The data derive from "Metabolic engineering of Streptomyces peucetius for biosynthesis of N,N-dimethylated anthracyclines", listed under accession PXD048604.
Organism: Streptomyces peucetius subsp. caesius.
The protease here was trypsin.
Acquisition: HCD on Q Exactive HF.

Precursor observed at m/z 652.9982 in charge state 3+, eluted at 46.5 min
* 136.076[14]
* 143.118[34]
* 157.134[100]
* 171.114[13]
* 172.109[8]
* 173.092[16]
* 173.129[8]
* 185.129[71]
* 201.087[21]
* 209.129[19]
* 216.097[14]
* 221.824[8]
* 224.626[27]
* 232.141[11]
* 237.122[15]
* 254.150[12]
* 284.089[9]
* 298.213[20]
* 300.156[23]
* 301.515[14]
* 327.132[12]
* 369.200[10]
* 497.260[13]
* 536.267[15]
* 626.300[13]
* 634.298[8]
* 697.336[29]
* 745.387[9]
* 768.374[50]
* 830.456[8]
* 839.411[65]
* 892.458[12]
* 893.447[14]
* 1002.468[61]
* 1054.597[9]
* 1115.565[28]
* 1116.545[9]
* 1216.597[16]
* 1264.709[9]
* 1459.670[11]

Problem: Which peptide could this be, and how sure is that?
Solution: ALLAEDGATLYAAAEQHGR, very high

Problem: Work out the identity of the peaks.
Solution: 136.076 imm(Y); 157.134 a2; 173.092 int. AT; 185.129 b2; 201.087 int. AE; 232.141 y2; 298.213 b3; 369.200 y3; 497.260 y4; 626.300 y5; 697.336 y6; 768.374 y7; 839.411 y8; 1002.468 y9; 1115.565 y10; 1216.597 y11

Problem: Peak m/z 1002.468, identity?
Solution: The annotation at m/z 1002.468 is y9, which stands for the last 9 residues (YAAAEQHGR), charge 1+.

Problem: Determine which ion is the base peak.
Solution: Peak at m/z 157.134, assigned a2: the first 2 residues (AL), charge 1+, minus CO.